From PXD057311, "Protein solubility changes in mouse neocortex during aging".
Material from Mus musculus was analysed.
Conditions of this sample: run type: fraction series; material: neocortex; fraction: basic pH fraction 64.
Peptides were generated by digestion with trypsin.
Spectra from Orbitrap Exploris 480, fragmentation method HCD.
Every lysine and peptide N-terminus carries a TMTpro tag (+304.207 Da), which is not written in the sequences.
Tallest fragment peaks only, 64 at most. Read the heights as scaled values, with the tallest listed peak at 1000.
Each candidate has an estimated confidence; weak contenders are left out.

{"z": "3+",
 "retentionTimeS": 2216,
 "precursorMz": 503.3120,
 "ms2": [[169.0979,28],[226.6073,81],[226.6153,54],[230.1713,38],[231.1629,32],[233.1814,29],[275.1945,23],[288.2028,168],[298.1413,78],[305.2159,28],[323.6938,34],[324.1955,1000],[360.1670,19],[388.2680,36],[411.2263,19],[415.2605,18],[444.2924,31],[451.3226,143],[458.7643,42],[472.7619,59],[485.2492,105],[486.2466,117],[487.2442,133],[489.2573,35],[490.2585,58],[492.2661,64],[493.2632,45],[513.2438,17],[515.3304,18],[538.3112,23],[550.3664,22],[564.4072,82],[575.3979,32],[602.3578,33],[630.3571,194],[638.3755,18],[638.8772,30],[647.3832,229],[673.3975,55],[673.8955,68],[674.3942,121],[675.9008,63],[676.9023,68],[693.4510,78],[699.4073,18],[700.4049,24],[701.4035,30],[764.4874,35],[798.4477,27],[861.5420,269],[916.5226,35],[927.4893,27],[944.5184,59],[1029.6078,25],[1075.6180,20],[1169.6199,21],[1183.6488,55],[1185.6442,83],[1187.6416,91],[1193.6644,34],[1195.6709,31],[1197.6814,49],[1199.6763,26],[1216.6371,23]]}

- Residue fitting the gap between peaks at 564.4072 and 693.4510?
  Difference 129.0438, in line with glutamate (E) (residue mass 129.0426).

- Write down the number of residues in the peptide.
  Length: 8 residues.

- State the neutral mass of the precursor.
  It comes to 1506.914 Da, via (m/z − 1.00728) × 3.

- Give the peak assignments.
  451.32,y1
564.41,y2
693.45,y3
764.49,y4
861.54,y5
231.16,b1++
647.38,b3
324.20,b3++
944.52,b6
472.76,b6++
515.33,b2-NH3
630.36,b3-NH3
798.45,b5-NH3
927.49,b6-NH3
916.52,a6
169.10,int(PA)
298.14,int(PAE)
411.23,int(PAEL)
305.22,intact tag

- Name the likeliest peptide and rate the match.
  RADPAELK
Probability: 99%

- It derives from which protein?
  Electrogenic aspartate/glutamate antiporter SLC25A13, mitochondrial (Slc25a13, Q9QXX4), residues 11 to 18.

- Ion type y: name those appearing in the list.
  y1, y2, y3, y4 and y5.

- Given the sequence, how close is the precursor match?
  The calculated m/z equals 503.3078; accordingly, the error equals +8.4 ppm.

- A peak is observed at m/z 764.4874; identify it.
  m/z 764.4874 is y4: the last 4 residues (AELK), charge 1+.